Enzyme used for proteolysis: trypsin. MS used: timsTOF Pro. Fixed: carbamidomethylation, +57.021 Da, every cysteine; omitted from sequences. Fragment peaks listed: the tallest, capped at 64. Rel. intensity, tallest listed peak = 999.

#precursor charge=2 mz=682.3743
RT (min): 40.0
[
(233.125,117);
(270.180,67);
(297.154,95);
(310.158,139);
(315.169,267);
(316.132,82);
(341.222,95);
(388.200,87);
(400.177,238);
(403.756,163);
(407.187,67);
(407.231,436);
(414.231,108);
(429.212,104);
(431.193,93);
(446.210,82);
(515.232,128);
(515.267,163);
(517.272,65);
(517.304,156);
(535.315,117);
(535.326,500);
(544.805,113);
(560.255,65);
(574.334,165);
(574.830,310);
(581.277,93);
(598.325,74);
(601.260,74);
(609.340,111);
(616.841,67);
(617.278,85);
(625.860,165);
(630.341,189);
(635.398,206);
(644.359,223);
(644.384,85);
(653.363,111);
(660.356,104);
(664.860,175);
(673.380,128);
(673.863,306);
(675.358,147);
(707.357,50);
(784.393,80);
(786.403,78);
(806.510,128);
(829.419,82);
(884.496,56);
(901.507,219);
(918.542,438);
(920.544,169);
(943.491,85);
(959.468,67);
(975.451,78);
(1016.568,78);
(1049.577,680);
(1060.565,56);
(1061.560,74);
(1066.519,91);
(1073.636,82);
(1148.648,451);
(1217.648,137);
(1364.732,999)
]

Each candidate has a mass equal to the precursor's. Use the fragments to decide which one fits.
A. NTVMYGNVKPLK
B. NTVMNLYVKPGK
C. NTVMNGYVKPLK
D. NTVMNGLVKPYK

NTVMNGLVKPYK, candidate D.

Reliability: 0.99
Peak assignments: 407.23 y3; 535.33 y4; 918.54 y8; 1049.58 y9; 1148.65 y10; 574.83 y10²⁺; 315.17 b3; 446.21 b4; 560.26 b5; 617.28 b6; 829.42 b8; 1217.65 b11; 901.51 y8-NH3; 616.84 y11-NH3²⁺; 297.15 b3-H2O; 673.38 p-H2O²⁺; 673.86 p-NH3²⁺; 270.18 GLV internal